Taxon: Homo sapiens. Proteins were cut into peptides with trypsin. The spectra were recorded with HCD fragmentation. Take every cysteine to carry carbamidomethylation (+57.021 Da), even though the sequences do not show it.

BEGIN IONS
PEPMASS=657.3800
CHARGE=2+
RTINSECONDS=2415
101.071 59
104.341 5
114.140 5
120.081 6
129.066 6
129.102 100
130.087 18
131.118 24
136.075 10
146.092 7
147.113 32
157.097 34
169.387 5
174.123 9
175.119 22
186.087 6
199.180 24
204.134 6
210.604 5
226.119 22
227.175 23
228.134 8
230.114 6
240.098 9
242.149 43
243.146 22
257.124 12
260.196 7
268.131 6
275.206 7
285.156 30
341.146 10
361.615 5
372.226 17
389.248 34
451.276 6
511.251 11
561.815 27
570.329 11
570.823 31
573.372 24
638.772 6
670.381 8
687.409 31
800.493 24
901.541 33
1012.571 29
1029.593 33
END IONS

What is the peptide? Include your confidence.
(+43.01)-LQQTLNALNKK
Estimated confidence: 0.99

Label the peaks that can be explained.
m/z 101.071: immonium Q
m/z 129.102: a1
m/z 130.087: y1-NH3
m/z 147.113: y1
m/z 157.097: b1
m/z 186.087: internal NA
m/z 228.134: internal LN
m/z 230.114: internal QT
m/z 243.146: internal NK
m/z 257.124: internal QQ
m/z 268.131: b2-NH3
m/z 275.206: y2
m/z 285.156: b2
m/z 372.226: y3-NH3
m/z 389.248: y3
m/z 451.276: y8^2+
m/z 570.329: y10-H2O^2+
m/z 570.823: y10-NH3^2+
m/z 573.372: y5
m/z 670.381: y6-NH3
m/z 687.409: y6
m/z 800.493: y7
m/z 901.541: y8
m/z 1012.571: y9-NH3
m/z 1029.593: y9

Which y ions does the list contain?
y1, y2, y3, y5, y6, y7, y8 and y9.

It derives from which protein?
Ras GTPase-activating-like protein IQGAP2 (IQGAP2, Q13576), residues 1421 to 1431.

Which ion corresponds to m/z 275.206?
Peak m/z 275.206 -> y2: the last 2 residues (KK), charge 1+.